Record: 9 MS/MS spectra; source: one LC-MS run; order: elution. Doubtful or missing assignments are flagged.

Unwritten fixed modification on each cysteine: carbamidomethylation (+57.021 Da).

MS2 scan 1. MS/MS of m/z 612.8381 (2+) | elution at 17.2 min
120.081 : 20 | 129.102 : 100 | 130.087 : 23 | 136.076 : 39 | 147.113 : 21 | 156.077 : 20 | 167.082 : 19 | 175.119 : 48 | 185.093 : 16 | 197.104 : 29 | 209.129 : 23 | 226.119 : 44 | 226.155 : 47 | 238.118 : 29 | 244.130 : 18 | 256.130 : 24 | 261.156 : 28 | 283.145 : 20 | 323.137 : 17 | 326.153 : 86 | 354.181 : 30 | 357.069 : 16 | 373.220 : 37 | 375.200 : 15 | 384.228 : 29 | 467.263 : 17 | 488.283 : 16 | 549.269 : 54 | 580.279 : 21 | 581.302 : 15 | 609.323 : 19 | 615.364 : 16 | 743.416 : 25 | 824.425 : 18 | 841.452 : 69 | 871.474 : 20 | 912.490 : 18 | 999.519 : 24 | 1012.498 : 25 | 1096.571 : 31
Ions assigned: y1-H2O = 129.102, y1-NH3 = 130.087, y1 = 147.113, b2-NH3 = 209.129, b2 = 226.155, PSA-H2O internal = 238.118, y2-NH3 = 244.130, PSA internal = 256.130, y2 = 261.156, y3 = 375.200, b4 = 384.228, PQQL internal = 467.263, y4 = 488.283, PQQLN internal = 581.302, y7-NH3 = 824.425, y7 = 841.452, y8 = 912.490, y9 = 999.519, y10 = 1096.571
Proposed sequence: KPSAPQQLNNK
Chance of being right: 99%
Taxon: Proteus mirabilis

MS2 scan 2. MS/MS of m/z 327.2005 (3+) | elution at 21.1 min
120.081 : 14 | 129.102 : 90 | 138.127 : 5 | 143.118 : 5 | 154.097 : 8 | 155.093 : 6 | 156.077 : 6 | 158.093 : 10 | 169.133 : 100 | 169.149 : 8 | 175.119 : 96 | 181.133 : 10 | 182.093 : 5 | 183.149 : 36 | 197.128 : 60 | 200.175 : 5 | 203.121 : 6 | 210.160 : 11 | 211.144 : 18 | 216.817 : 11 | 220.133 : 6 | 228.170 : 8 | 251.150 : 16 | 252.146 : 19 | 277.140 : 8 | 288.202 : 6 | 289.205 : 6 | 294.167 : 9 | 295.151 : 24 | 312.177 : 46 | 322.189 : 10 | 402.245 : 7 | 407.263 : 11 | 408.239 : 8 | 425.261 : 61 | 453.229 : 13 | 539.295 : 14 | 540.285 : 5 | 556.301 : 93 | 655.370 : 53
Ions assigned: y1-NH3 = 158.093, VP-CO internal = 169.133, y1 = 175.119, VP internal = 197.128, a2 = 200.175, b2-H2O = 210.160, b2-NH3 = 211.144, b2 = 228.170, LH internal = 251.150, y2-H2O = 294.167, y2-NH3 = 295.151, y2 = 312.177, b4-NH3 = 407.263, y3-NH3 = 408.239, y3 = 425.261, y4 = 556.301, y5 = 655.370
Proposed sequence: KVPVMLHR
Chance of being right: 99%
Taxon: Proteus mirabilis

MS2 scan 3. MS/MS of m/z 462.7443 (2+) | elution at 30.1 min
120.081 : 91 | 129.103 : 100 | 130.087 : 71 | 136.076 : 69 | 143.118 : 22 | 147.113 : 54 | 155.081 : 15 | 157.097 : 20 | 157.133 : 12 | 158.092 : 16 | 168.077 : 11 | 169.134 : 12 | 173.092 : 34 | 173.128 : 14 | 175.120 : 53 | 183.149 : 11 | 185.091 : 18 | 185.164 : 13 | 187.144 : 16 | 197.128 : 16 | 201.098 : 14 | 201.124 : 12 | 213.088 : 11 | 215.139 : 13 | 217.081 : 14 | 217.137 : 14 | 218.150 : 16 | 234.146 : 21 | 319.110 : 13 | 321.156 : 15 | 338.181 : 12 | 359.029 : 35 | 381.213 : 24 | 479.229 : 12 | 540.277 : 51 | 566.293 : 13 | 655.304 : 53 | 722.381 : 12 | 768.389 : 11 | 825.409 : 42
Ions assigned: a2 = 129.103, Y immonium = 136.076, b2 = 157.097, y1-NH3 = 158.092, y1 = 175.120, DT internal = 217.081, y2-NH3 = 321.156, y2 = 338.181, y4 = 540.277, y5 = 655.304, y6 = 768.389, y7 = 825.409
Proposed sequence: VGIDTTYR
Chance of being right: 99%
Taxon: Proteus mirabilis

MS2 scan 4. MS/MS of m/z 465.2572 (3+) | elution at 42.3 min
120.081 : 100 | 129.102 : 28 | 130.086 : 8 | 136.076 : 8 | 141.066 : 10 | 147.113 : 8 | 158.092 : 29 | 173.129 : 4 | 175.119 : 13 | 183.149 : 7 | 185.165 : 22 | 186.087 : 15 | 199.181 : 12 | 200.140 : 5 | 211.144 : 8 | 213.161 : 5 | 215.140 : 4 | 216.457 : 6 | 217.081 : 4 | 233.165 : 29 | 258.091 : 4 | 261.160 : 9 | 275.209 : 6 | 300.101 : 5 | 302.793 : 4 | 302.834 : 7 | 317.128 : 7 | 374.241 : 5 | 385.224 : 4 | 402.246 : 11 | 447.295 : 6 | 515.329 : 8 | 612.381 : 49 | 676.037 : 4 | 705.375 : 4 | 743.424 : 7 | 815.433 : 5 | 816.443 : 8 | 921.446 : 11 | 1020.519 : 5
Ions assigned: F immonium = 120.081, y1-H2O = 129.102, y1-NH3 = 130.086, y1 = 147.113, a2 = 233.165, b2 = 261.160, y2 = 275.209, b3 = 374.241, y4 = 447.295, y6 = 705.375, y8 = 921.446, y9 = 1020.519
Proposed sequence: FLIVTDEETAKK
Chance of being right: 99%
Taxon: Proteus mirabilis
Another precursor seems to contribute: NAMPLLNR/2 at m/z 464.76, with y1 = 175.119, b2 = 186.087, b3 = 317.128, y3 = 402.246, y4 = 515.329, y5 = 612.381, y6 = 743.424

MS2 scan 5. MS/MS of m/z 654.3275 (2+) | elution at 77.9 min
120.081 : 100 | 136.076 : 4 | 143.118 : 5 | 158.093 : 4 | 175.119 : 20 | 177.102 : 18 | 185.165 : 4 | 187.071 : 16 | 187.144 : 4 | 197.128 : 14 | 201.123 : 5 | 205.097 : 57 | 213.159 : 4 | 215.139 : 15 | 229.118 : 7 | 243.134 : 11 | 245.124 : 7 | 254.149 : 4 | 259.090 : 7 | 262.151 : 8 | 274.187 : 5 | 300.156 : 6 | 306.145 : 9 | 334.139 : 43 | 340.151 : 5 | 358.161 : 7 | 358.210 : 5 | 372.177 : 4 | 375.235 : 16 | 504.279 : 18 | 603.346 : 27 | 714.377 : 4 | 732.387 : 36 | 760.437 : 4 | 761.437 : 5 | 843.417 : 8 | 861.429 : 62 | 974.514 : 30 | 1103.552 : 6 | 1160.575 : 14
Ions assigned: F immonium = 120.081, y1-NH3 = 158.093, y1 = 175.119, a2 = 177.102, GE internal = 187.071, LS internal = 201.123, b2 = 205.097, EI-CO internal = 215.139, EV internal = 229.118, EI internal = 243.134, y2-NH3 = 245.124, EE internal = 259.090, y2 = 262.151, GEI internal = 300.156, a3 = 306.145, b3 = 334.139, EEV-H2O internal = 340.151, EEV internal = 358.161, y3-NH3 = 358.210, EIE internal = 372.177, y3 = 375.235, y4 = 504.279, y5 = 603.346, y6-H2O = 714.377, y6 = 732.387, y7-H2O = 843.417, y7 = 861.429, y8 = 974.514, y9 = 1103.552, y10 = 1160.575
Proposed sequence: FGEIEEVELSR
Chance of being right: 99%
Taxon: Proteus mirabilis

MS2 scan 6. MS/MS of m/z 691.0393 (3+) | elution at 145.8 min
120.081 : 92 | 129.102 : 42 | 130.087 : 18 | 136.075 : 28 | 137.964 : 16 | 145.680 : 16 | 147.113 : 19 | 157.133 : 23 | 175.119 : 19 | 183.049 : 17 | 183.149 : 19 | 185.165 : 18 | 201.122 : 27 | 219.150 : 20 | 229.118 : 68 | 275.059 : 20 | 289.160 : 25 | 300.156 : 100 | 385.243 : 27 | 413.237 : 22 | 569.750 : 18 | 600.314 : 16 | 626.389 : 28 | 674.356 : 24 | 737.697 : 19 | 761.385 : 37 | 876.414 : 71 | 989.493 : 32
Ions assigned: y1 = 175.119, y2 = 289.160, y5-NH3 = 600.314, b6 = 626.389, y6 = 674.356, y7 = 761.385, y8 = 876.414, y9 = 989.493
Proposed sequence: GKDVLIVEDIIDSGNTLNR
Chance of being right: 90%
Taxon: Proteus mirabilis

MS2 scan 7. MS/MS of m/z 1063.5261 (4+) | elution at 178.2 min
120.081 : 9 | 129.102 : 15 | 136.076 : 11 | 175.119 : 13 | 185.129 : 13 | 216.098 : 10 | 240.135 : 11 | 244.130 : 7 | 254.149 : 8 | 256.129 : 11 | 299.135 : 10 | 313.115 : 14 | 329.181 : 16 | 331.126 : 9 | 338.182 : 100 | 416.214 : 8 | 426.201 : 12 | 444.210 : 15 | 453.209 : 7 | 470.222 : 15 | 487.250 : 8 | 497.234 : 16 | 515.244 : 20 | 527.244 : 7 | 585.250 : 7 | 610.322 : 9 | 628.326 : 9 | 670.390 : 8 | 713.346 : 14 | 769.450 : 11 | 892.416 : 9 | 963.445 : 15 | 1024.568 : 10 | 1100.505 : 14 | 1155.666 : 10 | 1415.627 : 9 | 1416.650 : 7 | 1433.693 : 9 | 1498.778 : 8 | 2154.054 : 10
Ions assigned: Y immonium = 136.076, y1 = 175.119, LA internal = 185.129, a3 = 216.098, DK internal = 244.130, b4-H2O = 313.115, GSLA internal = 329.181, b4 = 331.126, y2 = 338.182, a5 = 416.214, b5-H2O = 426.201, b5 = 444.210, y3 = 453.209, EDKP internal = 470.222, a6 = 487.250, b6-H2O = 497.234, b6 = 515.244, PVSGED internal = 585.250, b7-H2O = 610.322, b7 = 628.326, y6 = 892.416, y7 = 963.445, y8 = 1100.505, y10 = 1415.627
Proposed sequence: ADGSLAIVNTSNAATPVSGEDKPLLTVDVWEHAYYIDYR
Chance of being right: 90%
Taxon: Proteus mirabilis

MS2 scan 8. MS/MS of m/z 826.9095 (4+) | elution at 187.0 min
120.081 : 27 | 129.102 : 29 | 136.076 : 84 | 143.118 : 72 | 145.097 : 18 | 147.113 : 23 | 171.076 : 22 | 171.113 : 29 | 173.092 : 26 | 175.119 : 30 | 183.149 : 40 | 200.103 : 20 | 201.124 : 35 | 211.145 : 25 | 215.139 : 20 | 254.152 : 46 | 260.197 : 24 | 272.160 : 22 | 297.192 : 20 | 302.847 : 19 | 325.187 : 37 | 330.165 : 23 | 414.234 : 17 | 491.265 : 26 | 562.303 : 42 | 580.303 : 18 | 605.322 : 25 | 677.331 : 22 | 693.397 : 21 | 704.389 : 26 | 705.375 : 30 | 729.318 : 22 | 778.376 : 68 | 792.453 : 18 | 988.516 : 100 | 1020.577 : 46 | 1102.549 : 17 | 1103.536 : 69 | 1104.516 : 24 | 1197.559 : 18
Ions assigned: y1-H2O = 129.102, Y immonium = 136.076, a2 = 143.118, TA-CO internal = 145.097, y1 = 147.113, b2 = 171.113, TA internal = 173.092, PI-CO internal = 183.149, PI internal = 211.145, LT internal = 215.139, b3-H2O = 254.152, y2 = 260.197, b3 = 272.160, b4-H2O = 325.187, y6-H2O^2+ = 330.165, b5 = 414.234, y4 = 491.265, y5 = 562.303, y6 = 677.331, y7 = 778.376, y9 = 988.516, y10 = 1102.549, b12 = 1103.536
Proposed sequence: GLTAATGMDALTHAVEAYVSTAANPITDACALK
Chance of being right: 90%
Taxon: Proteus mirabilis

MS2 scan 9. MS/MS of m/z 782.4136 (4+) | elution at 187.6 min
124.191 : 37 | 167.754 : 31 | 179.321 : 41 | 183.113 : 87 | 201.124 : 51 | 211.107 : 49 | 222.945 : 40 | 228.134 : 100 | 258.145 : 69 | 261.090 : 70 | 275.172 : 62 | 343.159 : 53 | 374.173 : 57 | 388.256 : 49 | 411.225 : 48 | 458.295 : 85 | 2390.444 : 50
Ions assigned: b2-NH3 = 211.107, b2 = 228.134, y2-NH3 = 258.145, y2 = 275.172, NEV internal = 343.159, MEL internal = 374.173, y3 = 388.256
Proposed sequence: LNEVMELLHPVWEEHSDLNLVQLLQK
Chance of being right: 60%
Alternative assignments: other (40%)

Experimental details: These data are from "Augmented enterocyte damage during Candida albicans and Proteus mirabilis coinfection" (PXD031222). Organisms in this study: Candida albicans and Proteus mirabilis HI4320. Sample conditions: strain: HI4320; medium: KBM cell culture medium; treatment: none (unconditioned medium); time: 5 h. Digestion was done with trypsin. The spectra were recorded on Q Exactive HF.